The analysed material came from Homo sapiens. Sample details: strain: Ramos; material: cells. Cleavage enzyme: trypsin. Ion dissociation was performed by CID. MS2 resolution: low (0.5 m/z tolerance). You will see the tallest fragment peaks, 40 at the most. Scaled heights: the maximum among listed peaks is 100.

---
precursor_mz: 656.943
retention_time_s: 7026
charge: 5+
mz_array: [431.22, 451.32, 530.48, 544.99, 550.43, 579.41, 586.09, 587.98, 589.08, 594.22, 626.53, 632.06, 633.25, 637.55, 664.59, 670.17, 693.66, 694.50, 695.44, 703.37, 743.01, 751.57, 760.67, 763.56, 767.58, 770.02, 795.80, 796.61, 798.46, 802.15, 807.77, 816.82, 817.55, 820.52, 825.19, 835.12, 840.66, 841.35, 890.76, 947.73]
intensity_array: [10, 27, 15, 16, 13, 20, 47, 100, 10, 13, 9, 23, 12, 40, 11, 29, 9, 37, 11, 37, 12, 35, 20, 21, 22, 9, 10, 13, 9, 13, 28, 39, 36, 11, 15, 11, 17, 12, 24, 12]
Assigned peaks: 530.48 is y9++; 637.55 is y11++ +VD; 694.50 is y12++ +N; 751.57 is y13++ +N; 825.19 is y14++ +F; 840.66 is y21+++; 431.22 is b5++; 816.82 is b11++; 890.76 is b12++ +F; 947.73 is b13++ +N; 703.37 is b15+++ +NV; 587.98 is y10++ or y15+++; 760.67 is b10++ or b17+++
Interpretation: VDDK[+304.2071]VNFHFILFNNVDGHLYELDGR
Chance of being right: 0.90
Modifications: a TMTpro tag on K4; Molecular formula: C144[13C]7H223N37[15N]2O43; Share of listed intensity explained: 47%; Protein: Ubiquitin carboxyl-terminal hydrolase isozyme L1 (UCHL1, P09936); Precursor neutral mass: 3279.679 Da